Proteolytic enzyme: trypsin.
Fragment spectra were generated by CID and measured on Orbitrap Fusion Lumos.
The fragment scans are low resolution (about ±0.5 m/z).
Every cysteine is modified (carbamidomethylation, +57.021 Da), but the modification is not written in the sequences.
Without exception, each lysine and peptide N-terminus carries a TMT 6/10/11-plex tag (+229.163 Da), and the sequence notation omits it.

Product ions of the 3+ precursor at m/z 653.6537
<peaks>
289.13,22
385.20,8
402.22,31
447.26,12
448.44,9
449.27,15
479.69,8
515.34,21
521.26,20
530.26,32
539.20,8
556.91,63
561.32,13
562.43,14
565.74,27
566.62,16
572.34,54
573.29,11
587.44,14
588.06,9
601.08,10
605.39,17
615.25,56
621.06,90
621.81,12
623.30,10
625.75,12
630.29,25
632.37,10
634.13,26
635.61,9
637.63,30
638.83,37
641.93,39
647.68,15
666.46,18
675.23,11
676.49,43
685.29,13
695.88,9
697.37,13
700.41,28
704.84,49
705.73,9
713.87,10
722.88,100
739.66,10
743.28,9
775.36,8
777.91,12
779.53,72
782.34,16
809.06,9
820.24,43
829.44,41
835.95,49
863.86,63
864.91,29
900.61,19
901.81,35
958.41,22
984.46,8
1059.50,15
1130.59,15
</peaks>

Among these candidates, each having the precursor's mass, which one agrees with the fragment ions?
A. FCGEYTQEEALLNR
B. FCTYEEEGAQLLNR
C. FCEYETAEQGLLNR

Option C: FCEYETAEQGLLNR. Matched b and y ions stand at 4 for A, 5 for B and 13 for C.

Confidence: confident
Fragment matches: b10++ = 722.88, b11++ = 779.53, b7-H2O++ or y10-H2O++ = 556.91, y5 = 572.34, b12++ = 835.95, y7 = 829.44, y3 = 402.22, y6 = 700.41, y10++ or b7++ = 565.74, b8++ = 630.29, y2 = 289.13, b5 = 958.41, y4 = 515.34, y8 = 900.61, y10 or b7 = 1130.59, b6 = 1059.50, b9-H2O++ = 685.29, y5 iso1 = 573.29, b10-H2O++ = 713.87, y3-NH3 = 385.20, y9-NH3 = 984.46, b5++ = 479.69